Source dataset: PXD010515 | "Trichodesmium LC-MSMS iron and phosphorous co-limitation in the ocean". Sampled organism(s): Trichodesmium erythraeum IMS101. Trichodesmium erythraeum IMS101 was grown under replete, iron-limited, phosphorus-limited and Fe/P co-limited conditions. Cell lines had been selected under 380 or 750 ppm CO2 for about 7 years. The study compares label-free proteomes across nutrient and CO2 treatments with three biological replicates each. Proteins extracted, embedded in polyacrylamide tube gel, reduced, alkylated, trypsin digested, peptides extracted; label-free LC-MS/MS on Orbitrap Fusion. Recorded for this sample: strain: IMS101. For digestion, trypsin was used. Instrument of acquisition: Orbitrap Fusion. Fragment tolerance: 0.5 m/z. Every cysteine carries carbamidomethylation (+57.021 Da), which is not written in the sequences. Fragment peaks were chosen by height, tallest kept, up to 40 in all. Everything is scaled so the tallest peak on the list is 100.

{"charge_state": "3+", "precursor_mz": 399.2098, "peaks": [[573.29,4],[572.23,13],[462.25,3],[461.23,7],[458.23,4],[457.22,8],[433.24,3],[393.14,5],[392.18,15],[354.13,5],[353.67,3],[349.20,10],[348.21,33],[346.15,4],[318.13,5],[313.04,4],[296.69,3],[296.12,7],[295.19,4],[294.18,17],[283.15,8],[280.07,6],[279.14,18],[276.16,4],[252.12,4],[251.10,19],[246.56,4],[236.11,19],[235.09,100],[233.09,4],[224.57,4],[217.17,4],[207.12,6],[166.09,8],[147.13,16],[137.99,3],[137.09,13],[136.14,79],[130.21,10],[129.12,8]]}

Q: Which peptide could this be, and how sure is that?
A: PHLLYDYFK
Confidence: almost certain
Not ruled out: none

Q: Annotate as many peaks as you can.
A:
- y1-H2O, 129.12
- imm. Y, 136.14
- y1, 147.13
- a2, 207.12
- b2, 235.09
- y2-H2O, 276.16
- y2, 294.18
- b3, 348.21
- y3, 457.22
- b4, 461.23
- b4 isotope, 462.25
- y4, 572.23
- y4 isotope, 573.29

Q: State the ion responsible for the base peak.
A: m/z 235.09, ion b2, the first 2 residues (PH), charge 1+.

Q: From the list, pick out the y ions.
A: y1, y2, y3 and y4.

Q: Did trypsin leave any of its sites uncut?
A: Missed cleavages: none.